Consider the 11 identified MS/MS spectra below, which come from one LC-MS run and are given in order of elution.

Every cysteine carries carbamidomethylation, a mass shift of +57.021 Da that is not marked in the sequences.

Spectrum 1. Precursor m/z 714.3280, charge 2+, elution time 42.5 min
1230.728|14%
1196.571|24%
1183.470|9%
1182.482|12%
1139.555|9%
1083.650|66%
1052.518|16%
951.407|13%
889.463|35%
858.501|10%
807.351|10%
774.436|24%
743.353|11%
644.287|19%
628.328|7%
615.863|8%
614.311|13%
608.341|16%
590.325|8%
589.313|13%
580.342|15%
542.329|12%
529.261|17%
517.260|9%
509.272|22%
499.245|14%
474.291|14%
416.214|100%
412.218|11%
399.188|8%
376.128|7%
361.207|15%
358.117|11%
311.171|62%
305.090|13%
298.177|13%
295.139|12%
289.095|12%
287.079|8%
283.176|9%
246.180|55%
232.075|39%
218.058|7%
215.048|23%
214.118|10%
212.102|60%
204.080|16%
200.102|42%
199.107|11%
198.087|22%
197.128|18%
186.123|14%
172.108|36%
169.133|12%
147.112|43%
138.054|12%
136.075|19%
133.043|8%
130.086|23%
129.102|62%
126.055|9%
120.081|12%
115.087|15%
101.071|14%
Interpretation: ACGSYN[Deamidated]GKDIN[Deamidated]VK
Conf.: 98%
From protein: Large ribosomal subunit protein bL32 (rpmF, O34687); Protein's organism: Bacillus subtilis
Marked peaks:
m/z 129.102: y1-H2O+
m/z 130.086: y1-NH3+
m/z 133.043: Imm-C(cam)
m/z 136.075: Imm-Y
m/z 147.112: y1+
m/z 204.080: a2+
m/z 232.075: b2+
m/z 246.180: y2+
m/z 287.079: CGS-H2O internal
m/z 289.095: b3+
m/z 305.090: CGS internal
m/z 358.117: b4-H2O+
m/z 361.207: y3+
m/z 376.128: b4+
m/z 474.291: y4+
m/z 589.313: y5+
m/z 774.436: y7+
m/z 889.463: y8+
m/z 1052.518: y9+
m/z 1139.555: y10+
m/z 1182.482: b11+
m/z 1196.571: y11+

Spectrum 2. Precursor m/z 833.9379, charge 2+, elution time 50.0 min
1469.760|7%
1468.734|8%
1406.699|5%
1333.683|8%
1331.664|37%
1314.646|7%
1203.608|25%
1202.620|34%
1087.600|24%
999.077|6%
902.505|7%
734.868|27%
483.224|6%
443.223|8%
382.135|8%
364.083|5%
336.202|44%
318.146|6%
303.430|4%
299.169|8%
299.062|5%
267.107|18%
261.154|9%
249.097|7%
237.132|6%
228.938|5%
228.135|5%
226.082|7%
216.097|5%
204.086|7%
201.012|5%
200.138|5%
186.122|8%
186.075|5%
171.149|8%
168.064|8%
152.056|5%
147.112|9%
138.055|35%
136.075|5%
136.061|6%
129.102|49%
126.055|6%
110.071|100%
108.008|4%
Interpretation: VVHEDNAAIRGMINK
Conf.: 90%
From protein: Large ribosomal subunit protein uL30 (rpmD, P19947); Protein's organism: Bacillus subtilis; Peptide ends: one end was not made by the enzyme
Marked peaks:
m/z 110.071: Imm-H
m/z 129.102: y1-H2O+
m/z 147.112: y1+
m/z 171.149: a2+
m/z 200.138: IN-CO internal
m/z 228.135: IN internal
m/z 237.132: VH internal
m/z 249.097: HE-H2O internal
m/z 261.154: y2+
m/z 267.107: HE internal
m/z 336.202: b3+
m/z 382.135: HED internal
m/z 734.868: y13++
m/z 1087.600: y10+
m/z 1202.620: y11+
m/z 1314.646: y12-NH3+
m/z 1331.664: y12+
m/z 1406.699: b13+
m/z 1468.734: y13+

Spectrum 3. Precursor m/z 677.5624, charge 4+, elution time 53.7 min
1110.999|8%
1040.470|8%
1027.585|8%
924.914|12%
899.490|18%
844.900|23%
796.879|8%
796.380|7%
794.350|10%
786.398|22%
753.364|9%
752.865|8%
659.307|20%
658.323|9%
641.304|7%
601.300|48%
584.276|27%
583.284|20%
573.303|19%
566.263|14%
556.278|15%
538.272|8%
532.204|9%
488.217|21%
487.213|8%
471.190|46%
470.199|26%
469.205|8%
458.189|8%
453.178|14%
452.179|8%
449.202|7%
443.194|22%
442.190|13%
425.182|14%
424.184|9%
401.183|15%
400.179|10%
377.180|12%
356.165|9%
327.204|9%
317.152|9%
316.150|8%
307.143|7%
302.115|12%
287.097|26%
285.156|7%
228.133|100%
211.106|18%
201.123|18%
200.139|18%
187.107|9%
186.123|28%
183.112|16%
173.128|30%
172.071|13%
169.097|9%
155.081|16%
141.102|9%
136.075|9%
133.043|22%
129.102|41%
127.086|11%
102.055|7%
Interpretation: LNVPGM[Oxidation]TECPSCGEMKLSHRVCK with an M+1 precursor
Conf.: 85%
From protein: Large ribosomal subunit protein bL32 (rpmF, O34687); Protein's organism: Bacillus subtilis
Marked peaks:
m/z 102.055: Imm-E
m/z 129.102: y1-H2O+
m/z 133.043: Imm-C(cam)
m/z 200.139: a2+
m/z 211.106: b2-NH3+
m/z 228.133: b2+
m/z 302.115: PGM[Oxidation] internal
m/z 307.143: y2+
m/z 327.204: b3+
m/z 401.183: VPGM[Oxidation] internal
m/z 532.204: PGM[Oxidation]TE internal
m/z 752.865: y12++
m/z 753.364: y12++ isotope
m/z 786.398: y6+
m/z 796.380: y13++
m/z 796.879: y13++ isotope
m/z 844.900: y14++
m/z 899.490: y7+
m/z 924.914: y15++
m/z 1027.585: y8+

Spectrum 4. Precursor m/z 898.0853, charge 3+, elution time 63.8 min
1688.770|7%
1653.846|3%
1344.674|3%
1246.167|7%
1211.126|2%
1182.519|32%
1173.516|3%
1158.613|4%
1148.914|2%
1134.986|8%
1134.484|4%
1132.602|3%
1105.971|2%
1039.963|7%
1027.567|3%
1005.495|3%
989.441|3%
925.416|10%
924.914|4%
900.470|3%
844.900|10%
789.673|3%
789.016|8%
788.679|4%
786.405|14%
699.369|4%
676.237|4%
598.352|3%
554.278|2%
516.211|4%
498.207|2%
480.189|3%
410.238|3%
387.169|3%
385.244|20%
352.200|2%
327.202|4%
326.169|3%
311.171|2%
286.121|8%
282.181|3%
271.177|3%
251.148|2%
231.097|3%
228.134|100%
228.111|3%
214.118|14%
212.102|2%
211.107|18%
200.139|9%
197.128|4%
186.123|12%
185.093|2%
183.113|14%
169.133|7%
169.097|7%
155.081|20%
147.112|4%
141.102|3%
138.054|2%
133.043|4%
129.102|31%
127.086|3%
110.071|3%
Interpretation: LNVPGMTECPSCGEMKLSHRVCK with an M+2 precursor
Conf.: 99%
From protein: Large ribosomal subunit protein bL32 (rpmF, O34687); Protein's organism: Bacillus subtilis
Marked peaks:
m/z 110.071: Imm-H
m/z 127.086: PG-CO internal
m/z 129.102: y1-H2O+
m/z 133.043: Imm-C(cam)
m/z 147.112: y1+
m/z 155.081: PG internal
m/z 169.133: VP-CO internal
m/z 186.123: NV-CO internal
m/z 197.128: VP internal
m/z 200.139: a2+
m/z 211.107: b2-NH3+
m/z 214.118: NV internal
m/z 228.134: b2+
m/z 231.097: TE internal
m/z 286.121: PGM internal
m/z 311.171: NVP internal
m/z 327.202: b3+
m/z 387.169: PGMT internal
m/z 516.211: PGMTE internal
m/z 676.237: PGMTEC internal
m/z 699.369: y5+
m/z 786.405: y6+
m/z 788.679: y20+++
m/z 789.016: y20+++ isotope
m/z 844.900: y14++
m/z 924.914: y15++
m/z 925.416: y15++ isotope
m/z 989.441: y16++
m/z 1027.567: y8+
m/z 1039.963: y17++
m/z 1134.484: b20-NH3++
m/z 1134.986: b20-NH3++ isotope
m/z 1158.613: y9+
m/z 1173.516: y20-H2O++
m/z 1182.519: y20++
m/z 1344.674: y11+
m/z 1688.770: y14+

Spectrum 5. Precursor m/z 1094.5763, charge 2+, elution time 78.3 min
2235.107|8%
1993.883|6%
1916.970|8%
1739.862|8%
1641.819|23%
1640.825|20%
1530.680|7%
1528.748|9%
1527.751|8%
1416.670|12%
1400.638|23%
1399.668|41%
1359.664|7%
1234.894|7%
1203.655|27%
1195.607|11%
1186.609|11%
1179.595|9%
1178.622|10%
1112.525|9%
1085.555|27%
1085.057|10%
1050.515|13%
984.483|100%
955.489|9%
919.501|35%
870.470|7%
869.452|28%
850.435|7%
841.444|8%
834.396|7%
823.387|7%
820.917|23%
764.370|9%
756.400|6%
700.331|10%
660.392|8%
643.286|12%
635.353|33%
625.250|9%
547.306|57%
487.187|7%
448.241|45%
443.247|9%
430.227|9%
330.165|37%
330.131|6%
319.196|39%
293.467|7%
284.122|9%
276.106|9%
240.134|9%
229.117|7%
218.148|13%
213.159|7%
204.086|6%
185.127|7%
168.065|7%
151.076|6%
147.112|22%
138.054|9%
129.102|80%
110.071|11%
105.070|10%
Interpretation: AYDHRILDQSAEKIVETAK with an M+1 precursor
Conf.: 99%
From protein: Small ribosomal subunit protein uS10 (rpsJ, P21471); Protein's organism: Bacillus subtilis
Marked peaks:
m/z 110.071: Imm-H
m/z 129.102: y1-H2O+
m/z 147.112: y1+
m/z 213.159: IV internal
m/z 218.148: y2+
m/z 229.117: LD internal
m/z 319.196: y3+
m/z 330.165: VET internal
m/z 430.227: y4-H2O+
m/z 443.247: IVET internal
m/z 448.241: y4+
m/z 487.187: b4+
m/z 547.306: y5+
m/z 643.286: b5+
m/z 660.392: y6+
m/z 700.331: b12++
m/z 764.370: b13++
m/z 820.917: b14++
m/z 869.452: b7+
m/z 870.470: b15++
m/z 919.501: y16++
m/z 984.483: b8+
m/z 1085.057: precursor-H2O++
m/z 1085.555: precursor-NH3++
m/z 1112.525: b9+
m/z 1186.609: y11-NH3+
m/z 1203.655: y11+
m/z 1399.668: b12+
m/z 1527.751: b13+
m/z 1528.748: b13+ isotope
m/z 1640.825: b14+
m/z 1641.819: b14+ isotope

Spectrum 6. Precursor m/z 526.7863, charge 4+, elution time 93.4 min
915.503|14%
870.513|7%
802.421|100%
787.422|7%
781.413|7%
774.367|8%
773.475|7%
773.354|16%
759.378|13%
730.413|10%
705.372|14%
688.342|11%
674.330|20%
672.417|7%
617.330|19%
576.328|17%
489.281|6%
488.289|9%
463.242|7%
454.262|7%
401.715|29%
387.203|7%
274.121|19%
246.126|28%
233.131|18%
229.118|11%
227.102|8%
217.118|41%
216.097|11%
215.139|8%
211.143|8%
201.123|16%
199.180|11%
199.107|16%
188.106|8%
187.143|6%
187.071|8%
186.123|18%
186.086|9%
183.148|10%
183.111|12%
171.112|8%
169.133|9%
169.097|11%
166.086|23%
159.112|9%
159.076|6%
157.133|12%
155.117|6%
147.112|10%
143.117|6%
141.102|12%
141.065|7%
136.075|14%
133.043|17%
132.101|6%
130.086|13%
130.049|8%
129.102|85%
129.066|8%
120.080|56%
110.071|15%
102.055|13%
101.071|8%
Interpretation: M[Oxidation]IKVEIGQCLIPELCRK with an M+1 precursor
Conf.: 99%
From protein: SPbeta prophage-derived uncharacterized HTH-type transcriptional regulator YopS (yopS, O34766); Protein's organism: Bacillus subtilis
Marked peaks:
m/z 101.071: Imm-Q
m/z 102.055: Imm-E
m/z 129.102: y1-H2O+
m/z 130.086: y1-NH3+
m/z 133.043: Imm-C(cam)
m/z 147.112: y1+
m/z 233.131: a2+
m/z 387.203: CLI internal
m/z 401.715: y6++
m/z 463.242: y3+
m/z 488.289: b4+
m/z 576.328: y4+
m/z 617.330: b5+
m/z 688.342: y5-NH3+
m/z 705.372: y5+
m/z 730.413: b6+
m/z 802.421: y6+
m/z 915.503: b8+

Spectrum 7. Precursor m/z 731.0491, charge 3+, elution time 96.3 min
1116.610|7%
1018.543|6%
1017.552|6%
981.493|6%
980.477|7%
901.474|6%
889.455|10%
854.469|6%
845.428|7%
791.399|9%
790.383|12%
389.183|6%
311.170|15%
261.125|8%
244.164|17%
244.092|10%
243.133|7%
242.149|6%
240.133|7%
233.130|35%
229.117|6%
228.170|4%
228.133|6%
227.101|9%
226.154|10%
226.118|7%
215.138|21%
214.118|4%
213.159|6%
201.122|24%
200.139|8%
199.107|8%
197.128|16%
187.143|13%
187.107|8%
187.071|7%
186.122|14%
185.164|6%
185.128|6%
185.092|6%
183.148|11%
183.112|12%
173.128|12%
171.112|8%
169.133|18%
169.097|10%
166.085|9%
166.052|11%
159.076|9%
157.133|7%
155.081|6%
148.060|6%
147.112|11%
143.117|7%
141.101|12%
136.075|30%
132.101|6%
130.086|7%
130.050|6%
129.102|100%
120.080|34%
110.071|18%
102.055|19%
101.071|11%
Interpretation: M[Oxidation]IQLSEDQIVKVTGDVSSPK with an M+1 precursor
Conf.: 90%
From protein: Arginine biosynthesis bifunctional protein ArgJ (argJ, P36843); Protein's organism: Bacillus subtilis
Marked peaks:
m/z 101.071: Imm-Q
m/z 102.055: Imm-E
m/z 129.102: y1-H2O+
m/z 130.086: y1-NH3+
m/z 147.112: y1+
m/z 197.128: b2-CH4SO+
m/z 226.154: y2-H2O+
m/z 233.130: a2+
m/z 244.164: y2+
m/z 261.125: b2+
m/z 389.183: b3+
m/z 790.383: y8+
m/z 889.455: y9+
m/z 901.474: y17++
m/z 1017.552: y10+
m/z 1116.610: y11+

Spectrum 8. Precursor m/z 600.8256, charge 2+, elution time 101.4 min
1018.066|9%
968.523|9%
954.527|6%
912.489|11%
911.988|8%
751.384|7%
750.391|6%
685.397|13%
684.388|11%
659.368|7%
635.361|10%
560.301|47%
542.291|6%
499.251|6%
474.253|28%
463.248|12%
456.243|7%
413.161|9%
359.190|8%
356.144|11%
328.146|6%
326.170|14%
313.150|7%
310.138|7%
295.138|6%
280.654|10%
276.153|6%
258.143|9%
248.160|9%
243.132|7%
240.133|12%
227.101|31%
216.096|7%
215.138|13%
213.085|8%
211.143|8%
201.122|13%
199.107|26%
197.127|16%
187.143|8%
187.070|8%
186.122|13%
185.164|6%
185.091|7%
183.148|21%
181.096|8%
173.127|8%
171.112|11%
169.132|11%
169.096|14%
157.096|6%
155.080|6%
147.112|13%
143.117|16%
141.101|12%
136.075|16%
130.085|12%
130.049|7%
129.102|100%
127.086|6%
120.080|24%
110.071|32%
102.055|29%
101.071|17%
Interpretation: GIEIEVPSQTK
Conf.: 99%
From protein: Large ribosomal subunit protein uL6 (rplF, P46898); Protein's organism: Bacillus subtilis; Peptide ends: one end was not made by the enzyme
Marked peaks:
m/z 101.071: Imm-Q
m/z 102.055: Imm-E
m/z 129.102: y1-H2O+
m/z 130.085: y1-NH3+
m/z 143.117: a2+
m/z 147.112: y1+
m/z 171.112: b2+
m/z 248.160: y2+
m/z 280.654: y5++
m/z 359.190: y3-NH3+
m/z 463.248: y4+
m/z 542.291: y5-H2O+
m/z 560.301: y5+
m/z 659.368: y6+

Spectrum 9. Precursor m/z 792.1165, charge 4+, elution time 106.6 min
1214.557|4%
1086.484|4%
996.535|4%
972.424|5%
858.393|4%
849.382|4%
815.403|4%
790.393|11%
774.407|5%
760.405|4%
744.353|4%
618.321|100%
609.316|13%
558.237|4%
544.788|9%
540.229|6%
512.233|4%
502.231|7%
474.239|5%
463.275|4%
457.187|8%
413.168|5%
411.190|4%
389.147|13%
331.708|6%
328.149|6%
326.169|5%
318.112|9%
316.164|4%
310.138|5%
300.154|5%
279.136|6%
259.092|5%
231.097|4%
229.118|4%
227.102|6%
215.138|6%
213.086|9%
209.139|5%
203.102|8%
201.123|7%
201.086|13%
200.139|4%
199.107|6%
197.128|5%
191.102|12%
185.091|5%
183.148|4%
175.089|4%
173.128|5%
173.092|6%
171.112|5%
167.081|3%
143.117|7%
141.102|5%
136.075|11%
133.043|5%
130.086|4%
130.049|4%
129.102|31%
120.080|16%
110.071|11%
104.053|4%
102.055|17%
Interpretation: MADAILEAKQGEEEAEVAEETAPETETTTA with an M+1 precursor
Conf.: 90%
From protein: Small ribosomal subunit protein uS2 (rpsB, P21464); Protein's organism: Bacillus subtilis
Marked peaks:
m/z 102.055: Imm-E
m/z 104.053: Imm-M
m/z 173.092: y2-H2O+
m/z 175.089: a2+
m/z 191.102: y2+
m/z 318.112: b3+
m/z 389.147: b4+
m/z 474.239: a5+
m/z 502.231: b5+
m/z 744.353: b7+
m/z 815.403: b8+
m/z 849.382: y8+
m/z 858.393: b16++

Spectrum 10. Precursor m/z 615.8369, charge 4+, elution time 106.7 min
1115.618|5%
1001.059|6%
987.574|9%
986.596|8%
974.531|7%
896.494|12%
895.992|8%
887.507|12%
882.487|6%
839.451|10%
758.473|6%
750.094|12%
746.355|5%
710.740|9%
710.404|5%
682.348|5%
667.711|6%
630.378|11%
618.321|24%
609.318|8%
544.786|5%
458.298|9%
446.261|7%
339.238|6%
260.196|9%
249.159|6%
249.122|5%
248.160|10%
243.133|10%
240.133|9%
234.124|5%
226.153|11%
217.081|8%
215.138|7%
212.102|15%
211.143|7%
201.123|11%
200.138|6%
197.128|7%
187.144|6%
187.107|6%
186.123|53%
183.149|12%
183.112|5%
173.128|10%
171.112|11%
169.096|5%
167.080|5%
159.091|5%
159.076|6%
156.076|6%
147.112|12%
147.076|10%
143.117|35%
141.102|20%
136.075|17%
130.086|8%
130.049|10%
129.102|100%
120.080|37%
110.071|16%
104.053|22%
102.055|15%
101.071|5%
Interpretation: GLMPNPKTGTVTFEVEKAIGEIK with an M+1 precursor
Conf.: 90%
From protein: Large ribosomal subunit protein uL1 (rplA, Q06797); Protein's organism: Bacillus subtilis
Marked peaks:
m/z 102.055: Imm-E
m/z 104.053: Imm-M
m/z 120.080: Imm-F
m/z 129.102: y1-H2O+
m/z 130.086: y1-NH3+
m/z 143.117: a2+
m/z 147.112: y1+
m/z 171.112: b2+
m/z 260.196: y2+
m/z 446.261: y4+
m/z 630.378: y6+
m/z 758.473: y7+
m/z 839.451: b8+
m/z 887.507: y8+
m/z 986.596: y9+
m/z 1115.618: y10+

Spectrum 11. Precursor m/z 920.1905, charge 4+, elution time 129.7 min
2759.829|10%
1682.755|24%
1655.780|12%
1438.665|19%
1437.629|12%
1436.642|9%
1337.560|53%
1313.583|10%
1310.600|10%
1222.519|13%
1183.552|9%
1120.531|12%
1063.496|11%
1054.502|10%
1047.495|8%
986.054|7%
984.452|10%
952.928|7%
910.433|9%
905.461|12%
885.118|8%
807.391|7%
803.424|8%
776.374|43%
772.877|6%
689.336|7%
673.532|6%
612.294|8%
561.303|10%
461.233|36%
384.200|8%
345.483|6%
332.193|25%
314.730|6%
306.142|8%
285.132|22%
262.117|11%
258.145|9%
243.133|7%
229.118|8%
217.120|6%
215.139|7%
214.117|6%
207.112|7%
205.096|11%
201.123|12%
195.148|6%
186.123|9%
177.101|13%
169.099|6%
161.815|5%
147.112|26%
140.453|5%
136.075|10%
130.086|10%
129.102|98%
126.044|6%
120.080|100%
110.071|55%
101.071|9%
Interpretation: GFGFIERENGDDVFVHFSAIQSDGFKSLDEGQK with an M+2 precursor
Conf.: 90%
From protein: Cold shock protein CspC (cspC, P39158); Protein's organism: Bacillus subtilis
Marked peaks:
m/z 101.071: Imm-Q
m/z 110.071: Imm-H
m/z 120.080: Imm-F
m/z 129.102: y1-H2O+
m/z 130.086: y1-NH3+
m/z 147.112: y1+
m/z 177.101: a2+
m/z 201.123: SL internal
m/z 205.096: b2+
m/z 215.139: IE-CO internal
m/z 229.118: LD internal
m/z 243.133: IE internal
m/z 258.145: y2-NH3+
m/z 262.117: b3+
m/z 285.132: HF internal
m/z 306.142: FSA internal
m/z 332.193: y3+
m/z 384.200: FVH internal
m/z 461.233: y4+
m/z 612.294: y11++
m/z 689.336: y6+
m/z 776.374: y7+
m/z 910.433: b16++
m/z 1120.531: y20++
m/z 1183.552: b21++
m/z 1222.519: b11+
m/z 1310.600: y12+
m/z 1337.560: b12+
m/z 1436.642: b13+
m/z 1438.665: y13+
m/z 1682.755: b15+

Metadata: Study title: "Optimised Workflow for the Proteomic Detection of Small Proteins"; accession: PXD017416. Sample: Bacillus subtilis subsp. subtilis str. 168. Sample conditions: strain: 168 trp+; material: cells (intracellular proteins); extract: Lys-C digest; method: Q Exactive, HCD. Peptide fragmentation: HCD.